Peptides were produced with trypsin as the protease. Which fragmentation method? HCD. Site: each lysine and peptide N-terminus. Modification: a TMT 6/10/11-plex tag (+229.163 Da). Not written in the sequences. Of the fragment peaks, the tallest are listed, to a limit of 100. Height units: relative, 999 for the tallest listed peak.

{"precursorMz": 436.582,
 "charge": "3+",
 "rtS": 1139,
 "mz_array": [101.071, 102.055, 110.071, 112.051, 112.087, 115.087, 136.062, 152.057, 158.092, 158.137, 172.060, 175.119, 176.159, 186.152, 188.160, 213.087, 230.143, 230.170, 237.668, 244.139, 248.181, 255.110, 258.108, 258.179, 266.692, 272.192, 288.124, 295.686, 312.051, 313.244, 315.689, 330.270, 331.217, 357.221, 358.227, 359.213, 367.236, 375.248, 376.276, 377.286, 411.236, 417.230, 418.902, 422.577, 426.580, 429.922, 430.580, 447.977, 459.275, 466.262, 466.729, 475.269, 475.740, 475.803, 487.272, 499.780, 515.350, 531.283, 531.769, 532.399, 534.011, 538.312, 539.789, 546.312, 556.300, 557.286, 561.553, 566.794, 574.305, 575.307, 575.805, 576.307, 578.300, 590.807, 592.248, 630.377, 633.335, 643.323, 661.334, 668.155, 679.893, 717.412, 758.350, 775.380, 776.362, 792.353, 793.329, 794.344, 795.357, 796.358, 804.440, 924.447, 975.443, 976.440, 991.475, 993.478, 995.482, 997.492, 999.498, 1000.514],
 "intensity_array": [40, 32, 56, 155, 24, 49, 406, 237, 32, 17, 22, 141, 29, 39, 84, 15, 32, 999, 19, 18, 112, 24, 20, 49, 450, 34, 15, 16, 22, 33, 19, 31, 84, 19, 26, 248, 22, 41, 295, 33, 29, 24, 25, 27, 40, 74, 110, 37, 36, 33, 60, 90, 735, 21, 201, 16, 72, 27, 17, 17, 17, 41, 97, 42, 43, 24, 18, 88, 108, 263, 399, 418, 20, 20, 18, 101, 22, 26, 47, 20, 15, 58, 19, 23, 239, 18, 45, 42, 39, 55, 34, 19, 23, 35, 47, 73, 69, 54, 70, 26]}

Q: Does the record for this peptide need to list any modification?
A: No modifications to list.

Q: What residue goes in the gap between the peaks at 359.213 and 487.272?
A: Observed difference: 128.059. Matching residue: glutamine (Q). Residue mass: 128.059.

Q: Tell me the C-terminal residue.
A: Lysine, written K.

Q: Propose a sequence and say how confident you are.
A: EQSSDRK
Confidence in the match: 90%
Runners-up: none

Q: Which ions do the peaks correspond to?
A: 101.071 -> immonium Q; 102.055 -> immonium E; 112.087 -> immonium R-NH3; 230.170 -> whole tag; 258.179 -> y2-NH3++; 266.692 -> y2++; 315.689 -> y3-NH3++; 331.217 -> a1; 359.213 -> b1; 376.276 -> y1; 411.236 -> y5++; 430.580 -> precursor-H2O+++; 459.275 -> a2; 466.262 -> y6-H2O++; 466.729 -> b6++; 475.269 -> y6++; 487.272 -> b2; 515.350 -> y2-NH3; 546.312 -> a3; 574.305 -> b3; 630.377 -> y3-NH3; 633.335 -> a4; 643.323 -> b4-H2O; 661.334 -> b4; 717.412 -> y4-NH3; 758.350 -> b5-H2O; 776.362 -> b5; 804.440 -> y5-NH3

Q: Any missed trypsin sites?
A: Missed after R6; count 1.

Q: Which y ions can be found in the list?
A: y1, y2, y5 and y6.

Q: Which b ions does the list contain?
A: b1, b2, b3, b4, b5 and b6.

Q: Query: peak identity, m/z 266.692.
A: The annotation at m/z 266.692 is y2++, which stands for the last 2 residues (RK), charge 2+.